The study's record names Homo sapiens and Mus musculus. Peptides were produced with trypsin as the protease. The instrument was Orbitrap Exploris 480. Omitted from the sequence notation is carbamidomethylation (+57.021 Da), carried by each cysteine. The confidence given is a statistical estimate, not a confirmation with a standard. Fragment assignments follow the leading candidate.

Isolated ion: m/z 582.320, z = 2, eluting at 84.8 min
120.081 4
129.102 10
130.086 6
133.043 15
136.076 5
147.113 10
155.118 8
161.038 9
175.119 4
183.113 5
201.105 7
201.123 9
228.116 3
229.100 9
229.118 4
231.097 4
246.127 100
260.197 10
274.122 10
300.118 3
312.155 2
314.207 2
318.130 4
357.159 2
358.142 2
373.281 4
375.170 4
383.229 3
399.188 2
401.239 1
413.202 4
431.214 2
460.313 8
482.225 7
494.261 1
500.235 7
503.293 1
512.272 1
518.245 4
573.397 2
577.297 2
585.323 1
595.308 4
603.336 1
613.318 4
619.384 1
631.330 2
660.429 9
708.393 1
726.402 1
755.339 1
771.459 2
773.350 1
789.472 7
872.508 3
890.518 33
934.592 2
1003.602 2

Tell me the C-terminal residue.
K = lysine.

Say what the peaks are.
129.10  y1-H2O
130.09  y1-NH3
133.04  a1
147.11  y1
183.11  int(SL-H2O)
201.12  int(SL)
231.10  int(TE)
246.13  a2
260.20  y2
274.12  b2
300.12  int(TES-H2O)
314.21  int(LSI)
318.13  int(TES)
357.16  b3-H2O
373.28  y3
375.17  b3
401.24  int(SLSI)
431.21  int(ITES)
460.31  y4
573.40  y5
660.43  y6
771.46  y7-H2O
773.35  b7-H2O
789.47  y7
872.51  y8-H2O
890.52  y8
1003.60  y9

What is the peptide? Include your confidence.
CITESLSILK [firm]

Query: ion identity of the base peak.
The peak at m/z 246.127 is the ion a2, which here means the first 2 residues (CI), charge 1+, minus CO.

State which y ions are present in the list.
y1, y2, y3, y4, y5, y6, y7, y8 and y9.